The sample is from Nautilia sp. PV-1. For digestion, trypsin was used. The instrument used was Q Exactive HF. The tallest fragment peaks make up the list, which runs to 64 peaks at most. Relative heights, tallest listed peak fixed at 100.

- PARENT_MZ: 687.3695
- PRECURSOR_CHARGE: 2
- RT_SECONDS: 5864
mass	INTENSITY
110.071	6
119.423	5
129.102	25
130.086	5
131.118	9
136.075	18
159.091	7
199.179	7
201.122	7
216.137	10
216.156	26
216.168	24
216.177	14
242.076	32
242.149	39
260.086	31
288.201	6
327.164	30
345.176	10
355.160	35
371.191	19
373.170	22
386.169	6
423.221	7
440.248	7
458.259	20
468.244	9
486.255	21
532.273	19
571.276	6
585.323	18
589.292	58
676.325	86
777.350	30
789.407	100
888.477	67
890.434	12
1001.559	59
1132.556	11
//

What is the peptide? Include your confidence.
1. N[Deamidated]GSILVISGPSGSGK (98%)

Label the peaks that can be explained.
129.102 y(1)-H2O, 130.086 y(1)-NH3, 201.122 SI internal, 242.076 b(3)-H2O, 260.086 b(3), 345.176 a(4), 355.160 b(4)-H2O, 373.170 b(4), 386.169 PSGSG internal, 458.259 a(5), 468.244 b(5)-H2O, 486.255 b(5), 532.273 y(6), 571.276 y(7)-H2O, 585.323 b(6), 589.292 y(7), 676.325 y(8), 789.407 y(9), 888.477 y(10), 1001.559 y(11)

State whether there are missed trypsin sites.
Count: 0.

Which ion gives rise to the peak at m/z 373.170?
The ion b(4) accounts for m/z 373.170: the first 4 residues (NGSI), charge 1+.

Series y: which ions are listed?
y6, y7, y8, y9, y10 and y11.

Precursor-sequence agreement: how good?
theoretical_mz=687.3672; error=+3.4 ppm.